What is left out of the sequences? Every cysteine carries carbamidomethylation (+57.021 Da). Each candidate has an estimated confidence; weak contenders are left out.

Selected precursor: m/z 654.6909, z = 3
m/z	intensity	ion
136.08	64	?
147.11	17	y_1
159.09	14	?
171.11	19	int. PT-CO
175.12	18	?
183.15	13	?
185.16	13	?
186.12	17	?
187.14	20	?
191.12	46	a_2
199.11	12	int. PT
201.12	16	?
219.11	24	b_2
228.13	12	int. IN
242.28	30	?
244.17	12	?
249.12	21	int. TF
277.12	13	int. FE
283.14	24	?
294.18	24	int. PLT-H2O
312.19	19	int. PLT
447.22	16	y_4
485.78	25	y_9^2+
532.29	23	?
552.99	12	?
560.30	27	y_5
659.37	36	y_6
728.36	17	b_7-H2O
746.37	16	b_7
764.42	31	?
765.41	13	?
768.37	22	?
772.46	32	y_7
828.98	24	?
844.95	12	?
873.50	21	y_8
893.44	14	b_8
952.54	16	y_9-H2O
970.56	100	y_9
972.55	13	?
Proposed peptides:
* AFESPLTFVPTIVINGEK, probability 0.99
PTMs: none; Theoretical neutral mass: 1961.0510 Da; Precursor mass error: -0.1 ppm; Bonds covered: 10 of 17; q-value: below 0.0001; Species: Nasonia vitripennis; Precursor neutral mass: 1961.051 Da

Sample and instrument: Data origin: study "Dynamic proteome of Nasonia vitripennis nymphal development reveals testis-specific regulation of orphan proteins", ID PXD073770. This one is from Nasonia vitripennis. Proteolysis: trypsin. Which instrument? Q Exactive HF.